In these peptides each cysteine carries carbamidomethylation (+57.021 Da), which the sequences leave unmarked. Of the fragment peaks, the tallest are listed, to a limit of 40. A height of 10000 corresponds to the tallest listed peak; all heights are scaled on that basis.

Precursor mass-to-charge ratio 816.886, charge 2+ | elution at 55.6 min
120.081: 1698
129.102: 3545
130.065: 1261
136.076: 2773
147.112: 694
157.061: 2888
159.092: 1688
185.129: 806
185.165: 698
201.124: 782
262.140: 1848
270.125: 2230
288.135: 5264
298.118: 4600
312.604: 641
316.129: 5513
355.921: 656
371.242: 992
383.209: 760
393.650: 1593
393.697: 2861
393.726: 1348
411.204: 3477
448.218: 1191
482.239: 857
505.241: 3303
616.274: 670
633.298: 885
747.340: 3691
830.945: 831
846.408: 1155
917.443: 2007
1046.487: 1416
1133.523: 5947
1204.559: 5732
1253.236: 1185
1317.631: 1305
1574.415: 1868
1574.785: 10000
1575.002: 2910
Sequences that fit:
1. EWLASEAVNQGWDK	0.99
Chemical formula: C73H105N19O24 | Theoretical neutral mass: 1631.7580 Da | Intensity explained: 59% | Bond coverage: 12 of 13 | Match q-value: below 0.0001 | From protein: Elongation factor Ts, mitochondrial (G4V8Y1) | Protein's organism: Schistosoma mansoni
Ion assignments:
m/z 129.102: y1-H2O
m/z 147.112: y1
m/z 159.092: immonium W
m/z 185.129: int. LA
m/z 262.140: y2
m/z 288.135: a2
m/z 298.118: b2-H2O
m/z 316.129: b2
m/z 411.204: b3-H2O
m/z 448.218: y3
m/z 482.239: b4-H2O
m/z 505.241: y4
m/z 616.274: y5-NH3
m/z 633.298: y5
m/z 747.340: y6
m/z 846.408: y7
m/z 917.443: y8
m/z 1046.487: y9
m/z 1133.523: y10
m/z 1204.559: y11
m/z 1317.631: y12

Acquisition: Source organism: Schistosoma mansoni. Cleavage enzyme: trypsin.